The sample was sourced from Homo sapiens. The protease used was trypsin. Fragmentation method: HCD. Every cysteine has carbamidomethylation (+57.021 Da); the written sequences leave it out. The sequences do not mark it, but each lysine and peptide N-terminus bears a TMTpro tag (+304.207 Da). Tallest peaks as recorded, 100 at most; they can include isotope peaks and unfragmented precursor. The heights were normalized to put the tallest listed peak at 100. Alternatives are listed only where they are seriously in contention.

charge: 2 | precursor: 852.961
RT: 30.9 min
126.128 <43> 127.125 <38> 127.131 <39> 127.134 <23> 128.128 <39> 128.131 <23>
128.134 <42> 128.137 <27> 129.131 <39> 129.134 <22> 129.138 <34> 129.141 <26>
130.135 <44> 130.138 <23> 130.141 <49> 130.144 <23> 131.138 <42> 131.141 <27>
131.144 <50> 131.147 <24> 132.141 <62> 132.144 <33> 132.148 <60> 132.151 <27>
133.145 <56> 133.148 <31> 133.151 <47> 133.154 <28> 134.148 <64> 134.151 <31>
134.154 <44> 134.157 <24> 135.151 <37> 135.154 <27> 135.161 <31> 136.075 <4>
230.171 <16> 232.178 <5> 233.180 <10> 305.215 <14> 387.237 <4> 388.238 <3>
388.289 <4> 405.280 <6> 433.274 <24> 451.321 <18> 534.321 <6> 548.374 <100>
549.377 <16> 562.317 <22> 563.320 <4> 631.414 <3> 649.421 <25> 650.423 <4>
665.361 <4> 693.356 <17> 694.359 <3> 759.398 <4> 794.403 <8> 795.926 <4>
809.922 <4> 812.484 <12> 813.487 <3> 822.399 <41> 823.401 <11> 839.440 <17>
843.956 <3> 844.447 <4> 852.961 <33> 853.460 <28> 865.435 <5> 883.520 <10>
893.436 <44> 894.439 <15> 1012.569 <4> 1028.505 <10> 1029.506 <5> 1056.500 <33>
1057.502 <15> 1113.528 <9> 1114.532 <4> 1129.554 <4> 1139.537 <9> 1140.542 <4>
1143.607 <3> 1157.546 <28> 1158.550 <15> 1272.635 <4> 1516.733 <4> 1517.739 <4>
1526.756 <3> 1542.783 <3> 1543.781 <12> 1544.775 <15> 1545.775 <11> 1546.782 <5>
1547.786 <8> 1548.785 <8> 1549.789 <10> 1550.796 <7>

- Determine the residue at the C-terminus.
  It is lysine (K).

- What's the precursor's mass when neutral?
  Taking the proton mass 1.00728 off the m/z and then multiplying by 2 gives 1703.907 Da.

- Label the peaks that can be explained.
  tag reporter at 126.128, tag reporter at 127.125, tag reporter at 127.131, tag reporter at 127.134, tag reporter at 128.128, tag reporter at 128.131, tag reporter at 128.134, tag reporter at 128.137, tag reporter at 129.131, tag reporter at 129.134, tag reporter at 129.138, tag reporter at 129.141, tag reporter at 130.135, tag reporter at 130.138, tag reporter at 130.141, tag reporter at 130.144, tag reporter at 131.138, tag reporter at 131.141, tag reporter at 131.144, tag reporter at 131.147, tag reporter at 132.141, tag reporter at 132.144, tag reporter at 132.148, tag reporter at 132.151, tag reporter at 133.145, tag reporter at 133.148, tag reporter at 133.151, tag reporter at 133.154, tag reporter at 134.148, tag reporter at 134.151, tag reporter at 134.154, tag reporter at 134.157, tag reporter at 135.151, tag reporter at 135.154, tag reporter at 135.161, imm Y at 136.075, cleaved tag at 305.215, a_1 at 405.280, b_1 at 433.274, y_1 at 451.321, a_2 at 534.321, y_2 at 548.374, y_2 isotope at 549.377, b_2 at 562.317, b_2 isotope at 563.320, y_3-H2O at 631.414, y_3 at 649.421, y_3 isotope at 650.423, a_3 at 665.361, b_3 at 693.356, b_3 isotope at 694.359, a_4 at 794.403, y_4 at 812.484, y_4 isotope at 813.487, b_4 at 822.399, b_4 isotope at 823.401, prec-H2O++ at 843.956, prec-NH3++ at 844.447, prec++ at 852.961, prec++ isotope at 853.460, y_5 at 883.520, b_5 at 893.436, b_5 isotope at 894.439, y_6 at 1012.569, a_6 at 1028.505, a_6 isotope at 1029.506, b_6 at 1056.500, b_6 isotope at 1057.502, a_7 at 1129.554, b_7-H2O at 1139.537, b_7-H2O isotope at 1140.542, y_7 at 1143.607, b_7 at 1157.546, b_7 isotope at 1158.550

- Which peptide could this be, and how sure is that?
  QEMEAYTPK
Certainty: high, 99%

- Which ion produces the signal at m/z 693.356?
  m/z 693.356 is b_3: the first 3 residues (QEM), charge 1+.

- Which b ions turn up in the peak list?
  b1, b2, b3, b4, b5, b6 and b7.

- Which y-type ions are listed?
  y1, y2, y3, y4, y5, y6 and y7.

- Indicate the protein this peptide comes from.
  General transcription factor IIH subunit 1 (GTF2H1, P32780), residues 409 to 417.